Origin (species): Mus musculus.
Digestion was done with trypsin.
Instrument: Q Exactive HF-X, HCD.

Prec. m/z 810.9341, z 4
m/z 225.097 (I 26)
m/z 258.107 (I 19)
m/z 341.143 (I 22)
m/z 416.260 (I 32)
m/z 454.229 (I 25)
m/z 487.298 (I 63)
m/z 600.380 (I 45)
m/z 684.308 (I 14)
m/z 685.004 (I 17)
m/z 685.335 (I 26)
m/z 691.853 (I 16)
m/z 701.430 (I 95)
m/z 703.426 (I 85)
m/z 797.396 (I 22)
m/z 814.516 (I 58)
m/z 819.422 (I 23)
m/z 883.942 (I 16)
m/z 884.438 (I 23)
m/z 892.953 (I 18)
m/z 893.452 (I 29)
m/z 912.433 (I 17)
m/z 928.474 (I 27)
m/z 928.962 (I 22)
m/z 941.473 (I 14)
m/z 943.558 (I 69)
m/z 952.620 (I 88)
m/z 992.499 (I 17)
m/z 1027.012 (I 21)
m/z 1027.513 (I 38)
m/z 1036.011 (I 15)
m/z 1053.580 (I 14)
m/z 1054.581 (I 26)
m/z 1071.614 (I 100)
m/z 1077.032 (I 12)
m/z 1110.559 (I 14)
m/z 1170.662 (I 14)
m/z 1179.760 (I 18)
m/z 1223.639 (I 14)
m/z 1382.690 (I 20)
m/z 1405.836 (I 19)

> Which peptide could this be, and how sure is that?
SHMQSIIDKLQTPASFAQSVQELTIALQR
ID confidence: 99%
Other possibilities: none found

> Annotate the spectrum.
416.260  y3
487.298  y4
600.380  y5
701.430  y6
814.516  y7
943.558  y8
1071.614  y9
1170.662  y10
225.097  b2
684.308  b6
797.396  b7
912.433  b8
1382.690  b12
691.853  b12^2
819.422  b15^2
892.953  b16^2
928.474  b17^2
992.499  b18^2
1036.011  b19^2
1054.581  y9-NH3
883.942  b16-H2O^2
884.438  b16-NH3^2
1027.012  b19-H2O^2
1027.513  b19-NH3^2
1077.032  b20-NH3^2
258.107  QE internal
893.452  b16^2 13C

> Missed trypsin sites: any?
Cleavage did not occur after K9; the total is 1.

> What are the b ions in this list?
b2, b6, b7, b8, b12, b15, b16, b17, b18 and b19.